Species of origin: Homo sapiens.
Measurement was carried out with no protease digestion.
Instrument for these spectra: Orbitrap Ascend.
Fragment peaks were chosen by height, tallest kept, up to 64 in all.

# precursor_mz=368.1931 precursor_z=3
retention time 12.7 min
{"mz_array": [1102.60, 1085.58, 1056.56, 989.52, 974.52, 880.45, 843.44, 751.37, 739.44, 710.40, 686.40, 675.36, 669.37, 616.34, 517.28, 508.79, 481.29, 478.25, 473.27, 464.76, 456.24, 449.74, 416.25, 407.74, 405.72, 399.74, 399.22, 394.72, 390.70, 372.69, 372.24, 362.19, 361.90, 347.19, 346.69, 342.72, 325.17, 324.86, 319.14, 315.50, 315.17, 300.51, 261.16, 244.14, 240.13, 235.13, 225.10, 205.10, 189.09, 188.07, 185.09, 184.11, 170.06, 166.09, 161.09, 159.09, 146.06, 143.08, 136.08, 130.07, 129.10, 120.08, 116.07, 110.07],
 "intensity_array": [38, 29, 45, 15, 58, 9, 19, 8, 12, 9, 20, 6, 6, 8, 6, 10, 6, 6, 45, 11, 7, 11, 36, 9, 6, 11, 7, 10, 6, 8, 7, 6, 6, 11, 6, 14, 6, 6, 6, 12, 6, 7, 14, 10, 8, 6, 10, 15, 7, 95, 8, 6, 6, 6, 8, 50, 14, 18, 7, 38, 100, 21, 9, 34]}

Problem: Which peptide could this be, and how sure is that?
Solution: STKKSHQTW
Probability correct: 99%

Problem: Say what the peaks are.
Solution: immonium H at 110.07, a2 at 161.09, b2 at 189.09, y1 at 205.10, precursor-H2O^3 at 362.19, b7-NH3^2 at 390.70, b7^2 at 399.22, b8^2 at 449.74, b6 at 669.37

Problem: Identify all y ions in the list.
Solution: y1.

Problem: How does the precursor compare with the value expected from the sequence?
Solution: The error is +0.7 ppm relative to the theoretical m/z of 368.1928.

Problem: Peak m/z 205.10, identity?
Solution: The signal at m/z 205.10 is annotated y1: the last residue (W), charge 1+.